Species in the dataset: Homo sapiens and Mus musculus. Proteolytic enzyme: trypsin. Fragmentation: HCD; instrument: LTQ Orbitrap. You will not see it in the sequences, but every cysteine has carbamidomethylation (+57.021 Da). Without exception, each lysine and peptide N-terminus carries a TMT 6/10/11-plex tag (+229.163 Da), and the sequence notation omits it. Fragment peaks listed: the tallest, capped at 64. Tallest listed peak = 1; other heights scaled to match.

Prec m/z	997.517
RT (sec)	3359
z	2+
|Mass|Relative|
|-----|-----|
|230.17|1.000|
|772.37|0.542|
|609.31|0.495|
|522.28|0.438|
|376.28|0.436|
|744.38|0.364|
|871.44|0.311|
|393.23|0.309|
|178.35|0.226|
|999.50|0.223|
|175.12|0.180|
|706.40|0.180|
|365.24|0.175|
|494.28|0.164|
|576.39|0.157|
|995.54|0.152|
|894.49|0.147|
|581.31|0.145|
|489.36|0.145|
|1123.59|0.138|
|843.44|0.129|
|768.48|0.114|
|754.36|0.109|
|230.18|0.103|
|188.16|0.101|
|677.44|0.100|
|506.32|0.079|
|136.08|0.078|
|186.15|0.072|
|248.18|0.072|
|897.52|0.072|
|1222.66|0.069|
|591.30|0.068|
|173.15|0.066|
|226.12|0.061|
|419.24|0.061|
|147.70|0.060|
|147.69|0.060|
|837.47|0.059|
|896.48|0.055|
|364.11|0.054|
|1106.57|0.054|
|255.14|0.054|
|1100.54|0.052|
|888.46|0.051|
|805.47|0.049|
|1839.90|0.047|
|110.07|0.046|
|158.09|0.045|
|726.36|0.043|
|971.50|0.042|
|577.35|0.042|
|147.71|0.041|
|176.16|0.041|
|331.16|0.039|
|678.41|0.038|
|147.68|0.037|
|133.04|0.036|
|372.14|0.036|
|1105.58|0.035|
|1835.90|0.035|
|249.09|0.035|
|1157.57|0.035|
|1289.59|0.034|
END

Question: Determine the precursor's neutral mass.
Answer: 1993.019 Da, calculated as (m/z − 1.00728) × 2.

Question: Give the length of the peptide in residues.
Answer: 13 residues in total.

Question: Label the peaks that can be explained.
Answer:
m/z 133.04: immonium C(cam)
m/z 136.08: immonium Y
m/z 230.17: whole tag
m/z 365.24: a1
m/z 376.28: y1
m/z 393.23: b1
m/z 489.36: y2
m/z 494.28: a2
m/z 522.28: b2
m/z 576.39: y3
m/z 581.31: a3
m/z 591.30: b3-H2O
m/z 609.31: b3
m/z 677.44: y4
m/z 744.38: a4
m/z 754.36: b4-H2O
m/z 772.37: b4
m/z 837.47: y5
m/z 843.44: a5
m/z 871.44: b5
m/z 894.49: y6
m/z 971.50: a6
m/z 995.54: y7
m/z 999.50: b6
m/z 1100.54: b7
m/z 1105.58: y8-H2O
m/z 1106.57: y8-NH3
m/z 1123.59: y8
m/z 1157.57: b8
m/z 1222.66: y9

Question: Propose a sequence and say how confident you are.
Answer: YESYVQTGCTSLK
Conf.: high, 99%

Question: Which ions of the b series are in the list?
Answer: b1, b2, b3, b4, b5, b6, b7 and b8.

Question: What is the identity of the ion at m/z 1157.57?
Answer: m/z 1157.57 is due to b8, that is, the first 8 residues (YESYVQTG), charge 1+.

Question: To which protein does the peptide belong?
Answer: Katanin p80 WD40 repeat-containing subunit B1 (KATNB1, Q9BVA0, Homo sapiens), residues 571 to 583 (other genes whose proteins hold it: 1).